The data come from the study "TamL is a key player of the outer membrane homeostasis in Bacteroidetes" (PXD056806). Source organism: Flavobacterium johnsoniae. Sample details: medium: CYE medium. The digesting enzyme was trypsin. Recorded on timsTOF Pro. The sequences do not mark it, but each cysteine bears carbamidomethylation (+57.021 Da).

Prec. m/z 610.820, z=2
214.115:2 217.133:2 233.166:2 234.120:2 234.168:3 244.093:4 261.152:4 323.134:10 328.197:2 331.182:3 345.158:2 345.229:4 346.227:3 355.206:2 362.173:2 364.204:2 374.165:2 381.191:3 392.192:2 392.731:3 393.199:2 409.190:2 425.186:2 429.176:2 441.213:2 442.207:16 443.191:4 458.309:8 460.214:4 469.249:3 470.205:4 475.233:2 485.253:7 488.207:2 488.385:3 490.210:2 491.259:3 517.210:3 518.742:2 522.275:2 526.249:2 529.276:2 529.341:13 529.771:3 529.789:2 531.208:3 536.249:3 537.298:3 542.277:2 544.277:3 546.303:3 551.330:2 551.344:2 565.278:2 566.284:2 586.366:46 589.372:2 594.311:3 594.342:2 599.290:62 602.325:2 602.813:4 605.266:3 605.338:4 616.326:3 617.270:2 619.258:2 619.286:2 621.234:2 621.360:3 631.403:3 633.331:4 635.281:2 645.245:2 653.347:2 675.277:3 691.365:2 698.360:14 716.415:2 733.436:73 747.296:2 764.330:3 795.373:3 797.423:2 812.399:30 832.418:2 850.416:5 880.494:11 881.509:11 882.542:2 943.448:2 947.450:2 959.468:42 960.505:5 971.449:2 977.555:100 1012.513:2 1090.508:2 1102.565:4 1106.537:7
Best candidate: ENPFFGALIGR [fairly high, 90%]
Chemical formula: C57H85N15O15; Calculated monoisotopic mass: 1219.6350 Da; Share of listed intensity explained: 43%; Bond coverage: 8 of 10; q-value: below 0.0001; Neutral mass: 1219.625 Da; Order not fixed by the main ion series: I9-R11
Interpreted peaks: 244.093 is b(2)+, 323.134 is b(3)-H2O+, 328.197 is y(3)-NH3+, 345.229 is y(3)+, 458.309 is y(4)+, 470.205 is b(4)-H2O+, 529.341 is y(5)+, 546.303 is y(10)++, 586.366 is y(6)+, 617.270 is b(5)-H2O+, 635.281 is b(5)+, 675.277 is b(6)-NH3+, 716.415 is y(7)-NH3+, 733.436 is y(7)+, 880.494 is y(8)+, 977.555 is y(9)+
Likely also present: LFFNVGGFYR [z=2] - 485.253 is y(3)+, 599.290 is y(5)+, 698.360 is y(6)+, 812.399 is y(7)+, 959.468 is y(8)+, 1106.537 is y(9)+